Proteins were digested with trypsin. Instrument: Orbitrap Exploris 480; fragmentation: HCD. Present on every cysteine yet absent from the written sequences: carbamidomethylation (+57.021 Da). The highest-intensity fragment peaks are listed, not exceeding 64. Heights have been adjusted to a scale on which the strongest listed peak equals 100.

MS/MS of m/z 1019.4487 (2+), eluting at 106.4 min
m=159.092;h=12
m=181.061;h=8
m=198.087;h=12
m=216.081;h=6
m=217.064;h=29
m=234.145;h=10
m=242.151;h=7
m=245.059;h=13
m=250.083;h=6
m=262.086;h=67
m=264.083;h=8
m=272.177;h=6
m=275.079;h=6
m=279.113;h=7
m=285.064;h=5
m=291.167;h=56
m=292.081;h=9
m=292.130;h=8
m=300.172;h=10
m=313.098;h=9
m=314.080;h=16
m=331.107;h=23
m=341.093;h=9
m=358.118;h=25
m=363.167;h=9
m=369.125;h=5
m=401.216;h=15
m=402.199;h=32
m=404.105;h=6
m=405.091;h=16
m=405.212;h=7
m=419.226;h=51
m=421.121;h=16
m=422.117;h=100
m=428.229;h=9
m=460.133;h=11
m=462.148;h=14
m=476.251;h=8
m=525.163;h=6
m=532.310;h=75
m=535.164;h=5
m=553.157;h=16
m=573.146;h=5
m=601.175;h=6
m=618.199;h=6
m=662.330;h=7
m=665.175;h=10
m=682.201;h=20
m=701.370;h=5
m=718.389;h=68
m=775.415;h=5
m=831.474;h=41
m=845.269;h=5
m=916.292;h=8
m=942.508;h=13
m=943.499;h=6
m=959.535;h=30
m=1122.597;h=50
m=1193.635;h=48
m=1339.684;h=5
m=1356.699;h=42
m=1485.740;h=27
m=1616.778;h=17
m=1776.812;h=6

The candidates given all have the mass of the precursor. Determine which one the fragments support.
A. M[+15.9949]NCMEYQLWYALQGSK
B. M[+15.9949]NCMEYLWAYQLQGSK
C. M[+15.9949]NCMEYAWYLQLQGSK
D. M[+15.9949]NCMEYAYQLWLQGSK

D, which is M[+15.9949]NCMEYAYQLWLQGSK. b and y ions that find a matching peak: 14 for A, 14 for B, 16 for C and 18 for D.

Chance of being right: 0.99
Peak identities: y2 at 234.145, y3 at 291.167, y4 at 419.226, y5 at 532.310, y6 at 718.389, y7 at 831.474, y8 at 959.535, y9 at 1122.597, y10 at 1193.635, y11 at 1356.699, y12 at 1485.740, y13 at 1616.778, y14 at 1776.812, b2 at 262.086, b3 at 422.117, b4 at 553.157, b5 at 682.201, b6 at 845.269, y4-H2O at 401.216, y4-NH3 at 402.199, y6-NH3 at 701.370, y8-NH3 at 942.508, b2-CH4SO at 198.087, b2-NH3 at 245.059, b3-CH4SO at 358.118, b3-H2O at 404.105, b3-NH3 at 405.091, b5-CH4SO at 618.199, b5-NH3 at 665.175, a4 at 525.163, int(QL) at 242.151, int(CM-CO) at 264.083, int(LW-CO) at 272.177, int(NC) at 275.079, int(CM) at 292.081, int(YQ) at 292.130, int(LW) at 300.172, int(AYQ) at 363.167, int(YQL) at 405.212, int(CME) at 421.121, int(QLW) at 428.229, int(AYQL) at 476.251, int(NCME) at 535.164, imm. W at 159.092